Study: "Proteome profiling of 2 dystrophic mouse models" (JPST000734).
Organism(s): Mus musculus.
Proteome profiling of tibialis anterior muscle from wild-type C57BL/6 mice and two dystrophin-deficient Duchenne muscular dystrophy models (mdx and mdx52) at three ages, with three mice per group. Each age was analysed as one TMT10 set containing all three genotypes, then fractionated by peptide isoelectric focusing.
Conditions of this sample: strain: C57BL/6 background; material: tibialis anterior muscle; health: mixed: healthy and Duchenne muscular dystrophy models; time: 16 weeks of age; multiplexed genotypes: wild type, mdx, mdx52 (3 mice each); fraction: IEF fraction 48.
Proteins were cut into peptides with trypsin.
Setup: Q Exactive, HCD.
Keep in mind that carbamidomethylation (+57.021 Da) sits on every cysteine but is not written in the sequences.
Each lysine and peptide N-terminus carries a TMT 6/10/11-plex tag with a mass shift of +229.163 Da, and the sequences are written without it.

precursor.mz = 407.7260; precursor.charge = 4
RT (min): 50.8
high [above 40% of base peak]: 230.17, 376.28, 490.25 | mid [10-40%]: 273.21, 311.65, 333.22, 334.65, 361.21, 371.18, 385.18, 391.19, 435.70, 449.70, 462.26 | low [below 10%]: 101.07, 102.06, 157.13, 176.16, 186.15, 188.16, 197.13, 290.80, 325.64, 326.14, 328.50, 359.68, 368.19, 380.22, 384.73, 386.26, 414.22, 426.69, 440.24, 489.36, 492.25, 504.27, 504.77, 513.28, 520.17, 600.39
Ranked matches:
  MELQEIQLK plus a calcium ion in place of two protons (+37.947 Da), site not determined, 45%
  MEIQEIQLK + a calcium ion in place of two protons (+37.947 Da) (site open), 45%
Precursor neutral mass: 1626.875 Da
Peak assignments for the first candidate: 101.07 -> imm. Q, 102.06 -> imm. E, 230.17 -> intact tag, 333.22 -> a1, 361.21 -> b1, 376.28 -> y1, 440.24 -> y5-H2O++, 462.26 -> a2, 489.36 -> y2, 490.25 -> b2, 504.27 -> y6-H2O++, 504.77 -> y6-NH3++, 513.28 -> y6++, 600.39 -> y3-NH3